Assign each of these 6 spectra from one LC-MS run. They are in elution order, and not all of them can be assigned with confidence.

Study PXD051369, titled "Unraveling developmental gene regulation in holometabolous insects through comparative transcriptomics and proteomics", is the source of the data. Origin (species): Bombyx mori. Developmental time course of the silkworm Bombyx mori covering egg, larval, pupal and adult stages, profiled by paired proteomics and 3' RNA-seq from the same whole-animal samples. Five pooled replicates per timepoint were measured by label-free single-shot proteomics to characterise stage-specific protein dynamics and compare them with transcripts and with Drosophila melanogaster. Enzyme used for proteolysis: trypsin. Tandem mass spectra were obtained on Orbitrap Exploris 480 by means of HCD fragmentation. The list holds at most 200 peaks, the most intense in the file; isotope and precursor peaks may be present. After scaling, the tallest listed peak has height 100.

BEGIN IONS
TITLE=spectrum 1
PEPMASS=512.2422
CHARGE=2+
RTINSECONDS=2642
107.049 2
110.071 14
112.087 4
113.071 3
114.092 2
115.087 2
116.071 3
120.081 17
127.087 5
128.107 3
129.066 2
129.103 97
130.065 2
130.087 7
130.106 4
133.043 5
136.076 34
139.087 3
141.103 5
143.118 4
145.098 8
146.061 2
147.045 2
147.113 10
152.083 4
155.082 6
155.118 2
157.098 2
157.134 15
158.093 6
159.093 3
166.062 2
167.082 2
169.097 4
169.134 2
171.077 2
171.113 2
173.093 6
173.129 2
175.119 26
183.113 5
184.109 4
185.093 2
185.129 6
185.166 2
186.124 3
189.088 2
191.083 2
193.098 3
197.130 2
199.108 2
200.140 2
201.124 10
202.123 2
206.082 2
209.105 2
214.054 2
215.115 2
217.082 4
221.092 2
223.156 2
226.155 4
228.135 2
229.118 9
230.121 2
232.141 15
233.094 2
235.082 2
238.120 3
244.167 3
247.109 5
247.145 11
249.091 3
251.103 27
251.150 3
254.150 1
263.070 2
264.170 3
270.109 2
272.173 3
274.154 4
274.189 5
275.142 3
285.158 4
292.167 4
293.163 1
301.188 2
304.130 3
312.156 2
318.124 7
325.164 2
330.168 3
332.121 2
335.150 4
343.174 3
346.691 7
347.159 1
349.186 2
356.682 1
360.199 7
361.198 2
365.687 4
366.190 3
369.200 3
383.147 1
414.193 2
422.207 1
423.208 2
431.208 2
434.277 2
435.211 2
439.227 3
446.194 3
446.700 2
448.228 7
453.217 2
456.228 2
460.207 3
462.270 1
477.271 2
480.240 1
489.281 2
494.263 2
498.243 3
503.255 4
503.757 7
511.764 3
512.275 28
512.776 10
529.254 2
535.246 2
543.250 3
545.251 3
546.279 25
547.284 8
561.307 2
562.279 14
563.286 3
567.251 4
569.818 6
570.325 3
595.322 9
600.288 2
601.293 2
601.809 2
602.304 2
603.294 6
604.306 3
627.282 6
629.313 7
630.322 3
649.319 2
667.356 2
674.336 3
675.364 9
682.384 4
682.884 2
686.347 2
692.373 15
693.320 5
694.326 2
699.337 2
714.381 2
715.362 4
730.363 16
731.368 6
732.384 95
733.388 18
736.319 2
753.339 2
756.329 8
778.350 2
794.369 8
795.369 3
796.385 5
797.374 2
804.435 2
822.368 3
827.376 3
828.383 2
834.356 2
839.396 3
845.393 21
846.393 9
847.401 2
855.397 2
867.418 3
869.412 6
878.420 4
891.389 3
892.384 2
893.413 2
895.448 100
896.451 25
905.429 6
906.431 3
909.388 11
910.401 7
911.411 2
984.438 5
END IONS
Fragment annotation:
175.119 → y1
232.141 → y2
360.199 → y3
546.279 → y4
693.320 → y5
347.159 → y5²⁺
794.369 → y6
909.388 → y7
229.118 → b2
330.168 → b3
158.093 → y1-NH3
215.115 → y2-NH3
343.174 → y3-NH3
529.254 → y4-NH3
629.313 → y5-CH4SO
730.363 → y6-CH4SO
845.393 → y7-CH4SO
891.389 → y7-H2O
446.194 → y7-H2O²⁺
312.156 → b3-H2O
201.124 → a2
112.087 → imm R-NH3
159.093 → imm W
230.121 → b2+i
446.700 → y7-H2O²⁺+i
547.284 → y4+i
694.326 → y5+i
731.368 → y6-CH4SO+i
795.369 → y6+i
846.393 → y7-CH4SO+i
847.401 → y7-CH4SO+2i
Candidates, best first:
1. IDTM[+15.9949]WQGR at M+1 60%
2. IDTMW[+15.9949]QGR at M+1 25%

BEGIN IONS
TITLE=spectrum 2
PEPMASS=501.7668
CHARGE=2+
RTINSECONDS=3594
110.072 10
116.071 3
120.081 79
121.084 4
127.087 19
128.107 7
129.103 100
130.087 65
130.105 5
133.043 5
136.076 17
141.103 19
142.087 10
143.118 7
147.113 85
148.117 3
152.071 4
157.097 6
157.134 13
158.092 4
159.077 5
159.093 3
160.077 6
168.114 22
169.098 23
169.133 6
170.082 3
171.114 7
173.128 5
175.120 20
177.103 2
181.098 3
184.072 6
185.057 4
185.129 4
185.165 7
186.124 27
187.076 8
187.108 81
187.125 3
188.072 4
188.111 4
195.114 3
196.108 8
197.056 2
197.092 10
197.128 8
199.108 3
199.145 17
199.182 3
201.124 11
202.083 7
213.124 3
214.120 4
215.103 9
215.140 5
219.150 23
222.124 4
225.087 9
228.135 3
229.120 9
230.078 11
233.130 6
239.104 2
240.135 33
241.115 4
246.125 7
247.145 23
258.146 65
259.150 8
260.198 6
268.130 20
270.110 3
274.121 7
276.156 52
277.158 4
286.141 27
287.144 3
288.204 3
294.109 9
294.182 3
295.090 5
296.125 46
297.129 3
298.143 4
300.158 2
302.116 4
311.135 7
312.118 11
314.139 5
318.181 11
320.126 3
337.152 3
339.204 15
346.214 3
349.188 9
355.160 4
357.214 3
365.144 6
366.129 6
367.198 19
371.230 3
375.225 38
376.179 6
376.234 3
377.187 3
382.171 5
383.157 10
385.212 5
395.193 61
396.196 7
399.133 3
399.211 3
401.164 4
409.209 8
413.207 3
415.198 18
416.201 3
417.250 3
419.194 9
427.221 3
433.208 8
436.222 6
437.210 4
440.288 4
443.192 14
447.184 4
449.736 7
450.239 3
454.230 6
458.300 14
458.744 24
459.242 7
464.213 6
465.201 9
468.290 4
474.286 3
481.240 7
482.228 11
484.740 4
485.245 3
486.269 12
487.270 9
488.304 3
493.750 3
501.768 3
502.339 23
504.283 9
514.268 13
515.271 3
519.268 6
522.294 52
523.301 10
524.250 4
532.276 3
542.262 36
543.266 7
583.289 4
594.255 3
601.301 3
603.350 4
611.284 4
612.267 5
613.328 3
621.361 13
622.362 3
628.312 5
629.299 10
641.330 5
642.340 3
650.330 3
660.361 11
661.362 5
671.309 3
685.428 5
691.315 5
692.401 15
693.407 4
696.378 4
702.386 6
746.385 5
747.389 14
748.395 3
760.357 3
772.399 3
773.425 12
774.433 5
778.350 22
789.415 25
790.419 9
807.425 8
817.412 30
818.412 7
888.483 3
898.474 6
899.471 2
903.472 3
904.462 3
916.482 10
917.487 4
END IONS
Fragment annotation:
147.113 → y1
276.156 → y2
375.225 → y3
522.294 → y4
621.361 → y5
692.401 → y6
789.415 → y7
888.483 → y8
214.120 → b2
311.135 → b3
382.171 → b4
481.240 → b5
628.312 → b6
129.103 → y1-H2O
130.087 → y1-NH3
258.146 → y2-H2O
357.214 → y3-H2O
504.283 → y4-H2O
603.350 → y5-H2O
196.108 → b2-H2O
197.092 → b2-NH3
294.109 → b3-NH3
365.144 → b4-NH3
464.213 → b5-NH3
611.284 → b6-NH3
186.124 → a2
501.768 → precursor²⁺
268.130 → VD[-18.0106]A internal
318.181 → AVF internal
346.214 → VFV internal
367.198 → VD[-18.0106]AV internal
415.198 → D[-18.0106]AVF internal
417.250 → AVFV internal
120.081 → imm F
121.084 → imm F+i
130.105 → y1-H2O+i
148.117 → y1+i
187.125 → a2+i
259.150 → y2-H2O+i
277.158 → y2+i
416.201 → D[-18.0106]AVF internal+i
523.301 → y4+i
622.362 → y5+i
693.407 → y6+i
790.419 → y7+i
Candidates, best first:
1. NVD[-18.0106]AVFVEK 80%
2. none of these 20%

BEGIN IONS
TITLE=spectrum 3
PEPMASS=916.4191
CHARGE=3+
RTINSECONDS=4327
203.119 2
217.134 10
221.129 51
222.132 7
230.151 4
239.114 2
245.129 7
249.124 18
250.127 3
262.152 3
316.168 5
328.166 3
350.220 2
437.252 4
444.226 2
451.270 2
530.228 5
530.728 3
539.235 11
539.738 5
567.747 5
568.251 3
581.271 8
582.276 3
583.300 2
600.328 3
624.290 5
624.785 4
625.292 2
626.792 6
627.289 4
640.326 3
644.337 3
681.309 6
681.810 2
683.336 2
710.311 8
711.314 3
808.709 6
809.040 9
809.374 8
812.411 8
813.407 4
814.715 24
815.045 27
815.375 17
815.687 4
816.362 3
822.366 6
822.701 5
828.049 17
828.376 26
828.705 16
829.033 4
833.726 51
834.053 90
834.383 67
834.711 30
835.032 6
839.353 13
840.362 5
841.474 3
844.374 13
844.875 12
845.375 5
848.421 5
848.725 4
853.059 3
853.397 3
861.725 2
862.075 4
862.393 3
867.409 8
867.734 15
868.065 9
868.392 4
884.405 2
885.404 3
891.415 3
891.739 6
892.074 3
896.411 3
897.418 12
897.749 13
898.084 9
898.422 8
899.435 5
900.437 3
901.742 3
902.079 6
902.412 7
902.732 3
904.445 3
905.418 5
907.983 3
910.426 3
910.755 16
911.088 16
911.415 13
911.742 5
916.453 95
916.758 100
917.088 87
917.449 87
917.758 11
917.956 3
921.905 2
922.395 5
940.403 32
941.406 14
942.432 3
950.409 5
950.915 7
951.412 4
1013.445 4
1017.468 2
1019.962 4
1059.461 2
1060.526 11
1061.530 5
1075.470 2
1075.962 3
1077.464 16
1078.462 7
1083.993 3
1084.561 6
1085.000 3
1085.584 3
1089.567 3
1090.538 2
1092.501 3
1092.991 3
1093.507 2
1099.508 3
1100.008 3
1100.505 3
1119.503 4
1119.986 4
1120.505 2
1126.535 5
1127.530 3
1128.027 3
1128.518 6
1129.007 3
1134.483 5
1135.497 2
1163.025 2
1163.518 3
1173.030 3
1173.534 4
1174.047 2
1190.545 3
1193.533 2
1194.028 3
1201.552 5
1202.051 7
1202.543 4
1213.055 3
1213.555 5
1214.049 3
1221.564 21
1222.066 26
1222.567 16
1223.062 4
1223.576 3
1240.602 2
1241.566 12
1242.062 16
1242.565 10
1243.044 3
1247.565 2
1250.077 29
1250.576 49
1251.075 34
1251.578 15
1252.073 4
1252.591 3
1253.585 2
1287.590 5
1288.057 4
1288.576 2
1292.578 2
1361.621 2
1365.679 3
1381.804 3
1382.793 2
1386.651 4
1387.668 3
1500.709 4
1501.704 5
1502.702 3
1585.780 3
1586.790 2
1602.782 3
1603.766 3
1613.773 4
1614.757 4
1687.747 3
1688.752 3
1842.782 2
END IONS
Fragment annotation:
581.271 → y4
710.311 → y5
839.353 → y6
940.403 → y7
1134.483 → y8
567.747 → y8²⁺
1247.565 → y9
624.290 → y9²⁺
1361.621 → y10
681.309 → y10²⁺
1687.747 → y12
844.374 → y12²⁺
950.409 → y14²⁺
1092.501 → y16²⁺
1201.552 → y18²⁺
1250.077 → y19²⁺
249.124 → b2
1060.526 → b9
1386.651 → b11
1500.709 → b12
1613.773 → b13
904.445 → b14²⁺
1083.993 → b17²⁺
922.395 → y7-H2O
1019.962 → y15-NH3²⁺
1119.503 → y17-NH3²⁺
1241.566 → y19-NH3²⁺
328.166 → b3-H2O
221.129 → a2
1585.780 → a13
910.426 → precursor-H2O³⁺
910.755 → precursor-NH3³⁺
316.168 → PFA internal
444.226 → PFAQ internal
600.328 → PFAQR internal
222.132 → a2+i
250.127 → b2+i
568.251 → y8²⁺+i
582.276 → y4+i
681.810 → y10²⁺+i
711.314 → y5+i
840.362 → y6+i
844.875 → y12²⁺+i
845.375 → y12²⁺+2i
911.088 → precursor-NH3³⁺+i
911.415 → precursor-NH3³⁺+2i
911.742 → precursor-NH3³⁺+3i
941.406 → y7+i
950.915 → y14²⁺+i
951.412 → y14²⁺+2i
1061.530 → b9+i
1202.051 → y18²⁺+i
1202.543 → y18²⁺+2i
1242.062 → y19-NH3²⁺+i
1242.565 → y19-NH3²⁺+2i
1250.576 → y19²⁺+i
1251.075 → y19²⁺+2i
1251.578 → y19²⁺+3i
1501.704 → b12+i
1502.702 → b12+2i
1586.790 → a13+i
1688.752 → y12+i
Candidates, best first:
1. FTPFAQRPDYYNLH[+57.0215]TEENYER 90%

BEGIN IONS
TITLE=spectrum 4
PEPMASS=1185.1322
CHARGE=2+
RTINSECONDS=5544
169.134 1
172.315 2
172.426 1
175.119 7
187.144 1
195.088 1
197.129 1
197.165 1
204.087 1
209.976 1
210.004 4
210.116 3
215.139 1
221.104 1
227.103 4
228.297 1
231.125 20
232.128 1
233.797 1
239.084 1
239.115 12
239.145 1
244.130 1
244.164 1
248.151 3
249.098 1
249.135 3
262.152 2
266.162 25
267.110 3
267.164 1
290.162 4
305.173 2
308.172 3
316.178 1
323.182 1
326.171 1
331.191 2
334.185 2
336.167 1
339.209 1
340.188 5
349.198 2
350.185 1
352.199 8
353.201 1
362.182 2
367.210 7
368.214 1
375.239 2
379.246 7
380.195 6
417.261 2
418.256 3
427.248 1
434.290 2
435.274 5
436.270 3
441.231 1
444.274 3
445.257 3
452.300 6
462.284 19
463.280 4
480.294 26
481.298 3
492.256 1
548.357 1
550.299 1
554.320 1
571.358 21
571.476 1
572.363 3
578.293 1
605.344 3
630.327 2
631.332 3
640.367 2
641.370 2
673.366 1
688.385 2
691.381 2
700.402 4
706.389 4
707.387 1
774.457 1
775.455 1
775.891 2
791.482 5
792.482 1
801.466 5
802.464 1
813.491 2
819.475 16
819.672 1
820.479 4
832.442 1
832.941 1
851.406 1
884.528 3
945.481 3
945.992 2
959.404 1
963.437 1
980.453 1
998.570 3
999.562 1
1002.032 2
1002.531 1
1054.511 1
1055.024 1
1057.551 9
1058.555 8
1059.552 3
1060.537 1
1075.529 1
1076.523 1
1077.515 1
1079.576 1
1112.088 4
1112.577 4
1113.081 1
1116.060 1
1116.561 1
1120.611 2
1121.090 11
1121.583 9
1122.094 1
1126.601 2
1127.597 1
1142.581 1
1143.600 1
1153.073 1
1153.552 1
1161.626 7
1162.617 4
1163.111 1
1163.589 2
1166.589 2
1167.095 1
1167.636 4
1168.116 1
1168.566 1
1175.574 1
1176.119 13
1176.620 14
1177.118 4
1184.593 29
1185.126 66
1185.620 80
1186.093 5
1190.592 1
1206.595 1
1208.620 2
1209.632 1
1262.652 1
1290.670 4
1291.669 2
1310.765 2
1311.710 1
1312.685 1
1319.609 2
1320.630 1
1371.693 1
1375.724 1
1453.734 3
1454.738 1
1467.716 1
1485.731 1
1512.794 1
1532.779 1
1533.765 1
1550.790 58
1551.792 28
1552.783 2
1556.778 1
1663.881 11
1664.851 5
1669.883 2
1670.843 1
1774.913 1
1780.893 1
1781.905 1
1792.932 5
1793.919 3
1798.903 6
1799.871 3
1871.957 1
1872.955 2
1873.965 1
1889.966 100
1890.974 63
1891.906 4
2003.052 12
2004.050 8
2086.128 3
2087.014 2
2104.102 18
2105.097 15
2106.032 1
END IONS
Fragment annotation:
175.119 → y1
262.152 → y2
375.239 → y3
571.358 → y5
700.402 → y6
813.491 → y7
884.528 → y8
998.570 → y9
1161.626 → y10
1290.670 → y11
1453.734 → y12
1550.790 → y13
775.891 → y13²⁺
1663.881 → y14
832.442 → y14²⁺
1792.932 → y15
1889.966 → y16
945.481 → y16²⁺
2003.052 → y17
1002.032 → y17²⁺
2104.102 → y18
1121.090 → y19²⁺
266.162 → b2
367.210 → b3
480.294 → b4
706.389 → b6
819.475 → b7
1208.620 → b10
1371.693 → b11
1485.731 → b12
1556.778 → b13
1669.883 → b14
1798.903 → b15
1532.779 → y13-H2O
1533.765 → y13-NH3
1774.913 → y15-H2O
1871.957 → y16-H2O
1872.955 → y16-NH3
1112.088 → y19-H2O²⁺
248.151 → b2-H2O
249.135 → b2-NH3
349.198 → b3-H2O
350.185 → b3-NH3
462.284 → b4-H2O
688.385 → b6-H2O
801.466 → b7-H2O
1467.716 → b12-H2O
1780.893 → b15-H2O
452.300 → a4
791.482 → a7
1176.119 → precursor-H2O²⁺
1185.126 → precursor²⁺
169.134 → PV-CO internal
187.144 → TL-CO internal
197.129 → PV internal
215.139 → TL internal
221.104 → HT-H2O internal
227.103 → PE internal
239.115 → HT internal
326.171 → EPV internal
340.188 → LPE internal
352.199 → HTL internal
267.164 → b2+i
353.201 → HTL internal+i
368.214 → b3+i
481.298 → b4+i
572.363 → y5+i
707.387 → b6+i
792.482 → a7+i
802.464 → b7-H2O+i
820.479 → b7+i
832.941 → y14²⁺+i
1002.531 → y17²⁺+i
1121.583 → y19²⁺+i
1122.094 → y19²⁺+2i
1176.620 → precursor-H2O²⁺+i
1177.118 → precursor-H2O²⁺+2i
1185.620 → precursor²⁺+i
1209.632 → b10+i
1291.669 → y11+i
1454.738 → y12+i
1551.792 → y13+i
1552.783 → y13+2i
1781.905 → b15-H2O+i
1873.965 → y16-NH3+i
1890.974 → y16+i
2004.050 → y17+i
2105.097 → y18+i
Candidates, best first:
1. KHTLPELPYEYNALEPVISR 99%

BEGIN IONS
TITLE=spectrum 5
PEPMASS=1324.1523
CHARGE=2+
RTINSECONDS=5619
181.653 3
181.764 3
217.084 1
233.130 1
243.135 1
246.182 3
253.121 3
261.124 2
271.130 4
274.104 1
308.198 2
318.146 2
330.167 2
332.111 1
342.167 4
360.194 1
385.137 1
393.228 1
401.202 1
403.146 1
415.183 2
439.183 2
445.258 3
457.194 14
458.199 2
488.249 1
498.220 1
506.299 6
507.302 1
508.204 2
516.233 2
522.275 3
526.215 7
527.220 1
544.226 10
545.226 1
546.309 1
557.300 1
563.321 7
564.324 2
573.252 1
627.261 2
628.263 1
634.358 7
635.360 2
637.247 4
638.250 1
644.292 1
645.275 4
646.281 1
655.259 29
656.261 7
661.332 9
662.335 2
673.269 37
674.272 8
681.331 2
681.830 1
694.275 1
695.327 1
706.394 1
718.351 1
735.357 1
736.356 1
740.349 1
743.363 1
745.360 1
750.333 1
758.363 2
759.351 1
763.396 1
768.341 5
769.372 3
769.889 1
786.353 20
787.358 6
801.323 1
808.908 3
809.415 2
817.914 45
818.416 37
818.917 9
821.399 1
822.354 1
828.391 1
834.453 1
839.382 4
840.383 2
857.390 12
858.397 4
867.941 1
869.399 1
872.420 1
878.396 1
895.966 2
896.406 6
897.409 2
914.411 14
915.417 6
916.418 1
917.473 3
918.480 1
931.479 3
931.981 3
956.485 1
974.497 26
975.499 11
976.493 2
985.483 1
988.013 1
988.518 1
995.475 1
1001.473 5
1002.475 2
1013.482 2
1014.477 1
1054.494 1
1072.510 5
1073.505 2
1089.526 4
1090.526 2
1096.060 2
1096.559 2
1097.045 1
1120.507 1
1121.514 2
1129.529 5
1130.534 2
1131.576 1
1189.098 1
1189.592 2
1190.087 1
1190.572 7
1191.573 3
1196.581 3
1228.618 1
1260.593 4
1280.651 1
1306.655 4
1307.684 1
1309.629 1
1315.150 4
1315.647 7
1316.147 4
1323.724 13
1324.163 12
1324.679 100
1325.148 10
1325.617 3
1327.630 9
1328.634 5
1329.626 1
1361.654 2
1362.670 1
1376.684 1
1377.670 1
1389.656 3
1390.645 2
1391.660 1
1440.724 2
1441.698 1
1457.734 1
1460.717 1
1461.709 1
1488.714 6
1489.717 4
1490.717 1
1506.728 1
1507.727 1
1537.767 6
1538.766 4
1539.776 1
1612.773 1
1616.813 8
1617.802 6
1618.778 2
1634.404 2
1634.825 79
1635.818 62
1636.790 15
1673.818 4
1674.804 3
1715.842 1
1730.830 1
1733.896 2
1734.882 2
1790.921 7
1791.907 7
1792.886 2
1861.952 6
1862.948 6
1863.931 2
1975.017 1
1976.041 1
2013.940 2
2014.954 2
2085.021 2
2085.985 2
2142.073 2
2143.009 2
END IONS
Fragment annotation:
246.182 → y2
506.299 → y4
563.321 → y5
634.358 → y6
763.396 → y7
917.473 → y9
974.497 → y10
1089.526 → y11
1190.572 → y12
1327.630 → y13
1440.724 → y14
1537.767 → y15
1634.825 → y16
817.914 → y16²⁺
1733.896 → y17
1790.921 → y18
895.966 → y18²⁺
1861.952 → y19
931.479 → y19²⁺
988.013 → y20²⁺
1096.060 → y22²⁺
1189.098 → y24²⁺
271.130 → b2
342.167 → b3
457.194 → b4
544.226 → b5
673.269 → b6
786.353 → b7
857.390 → b8
914.411 → b9
1013.482 → b10
1457.734 → b14
1673.818 → b16
1730.830 → b17
2013.940 → b20
956.485 → y10-H2O
1309.629 → y13-H2O
1616.813 → y16-H2O
808.908 → y16-H2O²⁺
253.121 → b2-H2O
439.183 → b4-H2O
526.215 → b5-H2O
655.259 → b6-H2O
768.341 → b7-H2O
839.382 → b8-H2O
896.406 → b9-H2O
995.475 → b10-H2O
243.135 → a2
516.233 → a5
645.275 → a6
758.363 → a7
985.483 → a10
1315.150 → precursor-H2O²⁺
217.084 → SE internal
233.130 → PY-CO internal
261.124 → PY internal
274.104 → ADS internal
308.198 → PPI internal
318.146 → GPY internal
330.167 → SEI internal
332.111 → DSE internal
360.194 → PYV internal
401.202 → SEIA internal
403.146 → ADSE internal
445.258 → PPIH internal
546.309 → PPIHT internal
661.332 → PPIHTD internal
458.199 → b4+i
507.302 → y4+i
527.220 → b5-H2O+i
545.226 → b5+i
564.324 → y5+i
635.360 → y6+i
646.281 → a6+i
656.261 → b6-H2O+i
662.335 → PPIHTD internal+i
674.272 → b6+i
787.358 → b7+i
809.415 → y16-H2O²⁺+i
818.416 → y16²⁺+i
818.917 → y16²⁺+2i
840.383 → b8-H2O+i
858.397 → b8+i
897.409 → b9-H2O+i
915.417 → b9+i
916.418 → b9+2i
918.480 → y9+i
931.981 → y19²⁺+i
975.499 → y10+i
988.518 → y20²⁺+i
1014.477 → b10+i
1090.526 → y11+i
1096.559 → y22²⁺+i
1189.592 → y24²⁺+i
1190.087 → y24²⁺+2i
1191.573 → y12+i
1315.647 → precursor-H2O²⁺+i
1316.147 → precursor-H2O²⁺+2i
1328.634 → y13+i
1329.626 → y13+2i
1538.766 → y15+i
1539.776 → y15+2i
1635.818 → y16+i
1862.948 → y19+i
2014.954 → b20+i
Candidates, best first:
1. [+42.0106]-LDADSEIAGVPPIHTDGPGEAGPYVK 90%

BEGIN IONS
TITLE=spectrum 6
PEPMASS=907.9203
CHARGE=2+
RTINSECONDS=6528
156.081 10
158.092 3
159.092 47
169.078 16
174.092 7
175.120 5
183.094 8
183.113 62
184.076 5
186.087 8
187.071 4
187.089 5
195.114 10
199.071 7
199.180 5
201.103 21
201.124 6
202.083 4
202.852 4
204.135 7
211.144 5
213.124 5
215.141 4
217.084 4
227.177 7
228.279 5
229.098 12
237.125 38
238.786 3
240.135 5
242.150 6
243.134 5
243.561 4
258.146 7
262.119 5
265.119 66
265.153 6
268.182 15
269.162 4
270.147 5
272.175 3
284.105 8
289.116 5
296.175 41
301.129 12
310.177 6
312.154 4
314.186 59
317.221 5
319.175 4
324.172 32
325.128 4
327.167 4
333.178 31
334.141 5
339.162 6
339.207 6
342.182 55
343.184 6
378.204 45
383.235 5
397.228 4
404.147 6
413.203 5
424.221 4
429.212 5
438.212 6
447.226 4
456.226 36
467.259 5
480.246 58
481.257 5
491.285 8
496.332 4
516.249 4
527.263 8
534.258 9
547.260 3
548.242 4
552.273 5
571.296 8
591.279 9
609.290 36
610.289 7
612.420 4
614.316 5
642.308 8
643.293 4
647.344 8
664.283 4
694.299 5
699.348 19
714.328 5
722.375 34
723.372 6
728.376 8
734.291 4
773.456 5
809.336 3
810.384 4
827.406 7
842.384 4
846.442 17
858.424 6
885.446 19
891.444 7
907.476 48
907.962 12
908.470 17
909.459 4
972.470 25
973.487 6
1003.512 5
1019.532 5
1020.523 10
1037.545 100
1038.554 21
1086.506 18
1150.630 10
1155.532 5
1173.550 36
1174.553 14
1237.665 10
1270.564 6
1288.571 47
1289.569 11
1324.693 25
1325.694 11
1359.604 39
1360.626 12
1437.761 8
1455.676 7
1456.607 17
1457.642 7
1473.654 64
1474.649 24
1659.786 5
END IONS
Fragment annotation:
333.178 → y3
480.246 → y4
609.290 → y5
722.375 → y6
885.446 → y7
972.470 → y8
1086.506 → y9
1173.550 → y10
1288.571 → y11
1359.604 → y12
1473.654 → y13
342.182 → b2
456.226 → b3
527.263 → b4
258.146 → y2-H2O
591.279 → y5-H2O
1155.532 → y10-H2O
1270.564 → y11-H2O
324.172 → b2-H2O
438.212 → b3-H2O
314.186 → a2
158.092 → NA-CO internal
186.087 → NA internal
187.071 → AD internal
202.083 → SN internal
215.141 → LE-CO internal
243.134 → LE internal
289.116 → SNS internal
301.129 → WN internal
334.141 → EFG internal
447.226 → LEFG internal
159.092 → imm W
343.184 → b2+i
610.289 → y5+i
1174.553 → y10+i
1289.569 → y11+i
1474.649 → y13+i
Candidates, best first:
1. [+42.0106]-IWNADSNSYLEFGEK 50%
2. none of these 50%